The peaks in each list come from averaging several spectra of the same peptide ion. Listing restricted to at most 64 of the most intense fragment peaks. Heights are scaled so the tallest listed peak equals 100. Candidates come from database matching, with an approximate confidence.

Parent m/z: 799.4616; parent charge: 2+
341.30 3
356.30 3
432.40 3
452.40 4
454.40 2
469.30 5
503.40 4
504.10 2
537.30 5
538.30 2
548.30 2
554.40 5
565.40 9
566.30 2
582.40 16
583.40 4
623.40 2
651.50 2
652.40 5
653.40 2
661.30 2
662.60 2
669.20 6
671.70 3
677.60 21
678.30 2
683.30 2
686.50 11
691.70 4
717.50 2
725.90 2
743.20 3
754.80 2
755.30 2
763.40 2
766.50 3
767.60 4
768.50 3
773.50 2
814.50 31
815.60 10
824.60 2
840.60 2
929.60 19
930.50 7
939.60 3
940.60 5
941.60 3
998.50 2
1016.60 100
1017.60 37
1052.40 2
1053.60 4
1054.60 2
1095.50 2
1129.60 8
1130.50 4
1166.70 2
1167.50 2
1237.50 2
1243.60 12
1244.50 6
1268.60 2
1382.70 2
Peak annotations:
m/z 1016.60: y10
m/z 1017.60: y10 13C
m/z 814.50: y8
m/z 677.60: y13-H2O++
m/z 929.60: y9
m/z 582.40: b5
m/z 1243.60: y12
m/z 686.50: y13++
m/z 815.60: y8 13C
m/z 565.40: b5-NH3
m/z 1129.60: y11
m/z 930.50: y9 13C
m/z 1244.50: y12 13C
m/z 469.30: b4
m/z 554.40: a5
m/z 652.40: b6-NH3
m/z 503.40: y5
m/z 583.40: b5 13C
m/z 1130.50: y11 13C
m/z 452.40: b4-NH3
m/z 766.50: b7-H2O
m/z 432.40: y4
m/z 651.50: b6-H2O
m/z 566.30: b5-NH3 13C
m/z 998.50: y10-H2O
m/z 1095.50: b10
m/z 1166.70: b11
m/z 653.40: b6-NH3 13C
m/z 1167.50: b11 13C
Candidate: ILQNISDPTLAATLK [0.99]
Calculated mass: 1596.9087 Da
Explained intensity: 80%
Bonds covered: 8 of 14
Protein: Inner membrane protein YhjD (yhjD, P37642)
Position in protein: 110-124
Residues whose order the peaks leave open: P8-L10, A12-K15

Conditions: This sample is of Escherichia coli origin. Frag. method: CID. Fragment masses are of low resolution, good to about 0.5 m/z.